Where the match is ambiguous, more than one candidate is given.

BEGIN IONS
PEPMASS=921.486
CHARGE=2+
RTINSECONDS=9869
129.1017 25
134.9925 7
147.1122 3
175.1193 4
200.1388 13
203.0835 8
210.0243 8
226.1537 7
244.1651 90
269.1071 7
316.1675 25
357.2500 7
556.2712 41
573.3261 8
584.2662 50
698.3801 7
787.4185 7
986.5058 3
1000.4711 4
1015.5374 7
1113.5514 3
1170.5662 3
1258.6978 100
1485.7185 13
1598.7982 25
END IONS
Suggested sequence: MAIMHPYGVIGVSELPK [confident]
Modifications: none; Molecular formula: C84H136N20O22S2; Matched intensity: 90%; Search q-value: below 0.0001; Order not shown by the fragments: M1-A2, P6-V9, S13-E14
Interpreted peaks: y1-H2O 129.1017; y1 147.1122; b2 203.0835; y2-H2O 226.1537; y2 244.1651; int. MH 269.1071; b3 316.1675; y3 357.2500; a5 556.2712; y5 573.3261; b5 584.2662; y13++ 698.3801; b9 1000.4711; b10 1113.5514; b11 1170.5662; y12 1258.6978; b14 1485.7185; b15 1598.7982

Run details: Organism of origin: Pseudomonas putida KT2440. The sample: strain: PaW85 (KT2440 isogenic); material: whole cells; genotype: wild type; medium: M9 glucose + casamino acids; time: mid-log phase. Proteolysis was carried out with trypsin. Mass spectrometer used: LTQ Orbitrap XL.